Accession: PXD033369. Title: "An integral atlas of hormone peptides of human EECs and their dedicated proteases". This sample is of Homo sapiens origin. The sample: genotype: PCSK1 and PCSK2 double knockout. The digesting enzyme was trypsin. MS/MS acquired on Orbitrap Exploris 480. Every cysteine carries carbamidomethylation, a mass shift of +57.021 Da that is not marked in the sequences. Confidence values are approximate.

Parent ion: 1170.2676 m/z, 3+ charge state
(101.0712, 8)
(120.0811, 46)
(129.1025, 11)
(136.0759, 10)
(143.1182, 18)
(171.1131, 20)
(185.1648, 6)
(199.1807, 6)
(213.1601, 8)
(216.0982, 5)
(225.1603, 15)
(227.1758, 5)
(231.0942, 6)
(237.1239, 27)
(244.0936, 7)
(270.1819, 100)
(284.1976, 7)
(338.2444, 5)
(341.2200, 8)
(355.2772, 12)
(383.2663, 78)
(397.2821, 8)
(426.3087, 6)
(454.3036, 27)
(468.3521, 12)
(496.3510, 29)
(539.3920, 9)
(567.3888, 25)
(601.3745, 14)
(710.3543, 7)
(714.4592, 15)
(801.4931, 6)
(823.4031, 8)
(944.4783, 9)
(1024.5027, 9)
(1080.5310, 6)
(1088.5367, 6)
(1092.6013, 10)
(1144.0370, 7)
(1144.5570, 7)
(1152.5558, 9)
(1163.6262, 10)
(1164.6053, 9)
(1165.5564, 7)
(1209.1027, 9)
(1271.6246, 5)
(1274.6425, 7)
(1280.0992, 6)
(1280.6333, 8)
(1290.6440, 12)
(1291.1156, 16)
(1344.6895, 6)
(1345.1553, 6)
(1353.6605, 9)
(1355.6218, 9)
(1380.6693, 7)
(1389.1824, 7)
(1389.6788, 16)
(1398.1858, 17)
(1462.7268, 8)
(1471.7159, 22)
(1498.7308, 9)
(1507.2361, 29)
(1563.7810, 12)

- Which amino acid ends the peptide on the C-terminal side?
  A, that is, alanine.

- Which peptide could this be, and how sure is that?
  GLVLIAFSQYLQQCPFDEHVKLVNELTEFA
Match probability: 0.99

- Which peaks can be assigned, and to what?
  m/z 270.1819: b3
m/z 383.2663: b4
m/z 120.0811: imm F
m/z 496.3510: b5
m/z 1507.2361: y25 2+
m/z 237.1239: y2
m/z 567.3888: b6
m/z 1471.7159: y24 2+
m/z 171.1131: b2
m/z 143.1182: a2
m/z 1398.1858: y23 2+
m/z 1389.6788: y23-NH3 2+
m/z 714.4592: b7
m/z 1290.6440: y21 2+
m/z 1563.7810: y26 2+
m/z 1163.6262: y10
m/z 136.0759: imm Y
m/z 1092.6013: b10
m/z 1164.6053: prec-NH3 3+
m/z 1152.5558: y19 2+
m/z 1209.1027: y20 2+
m/z 539.3920: a6
m/z 1498.7308: y25-NH3 2+
m/z 1024.5027: y17 2+
m/z 944.4783: y16 2+
m/z 101.0712: imm Q
m/z 397.2821: int VLIA
m/z 1462.7268: y24-H2O 2+
m/z 823.4031: y7
m/z 213.1601: int LV
m/z 1389.1824: y23-H2O 2+
m/z 1144.0370: y19-NH3 2+
m/z 244.0936: int NE
m/z 199.1807: int LI-CO
m/z 801.4931: b8
m/z 1088.5367: y18 2+
m/z 185.1648: int LV-CO
m/z 216.0982: int SQ
m/z 227.1758: int LI

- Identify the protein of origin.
  Albumin (ALB, P02769, Bos taurus), residues 45 to 74.

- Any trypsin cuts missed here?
  1 found, after K21.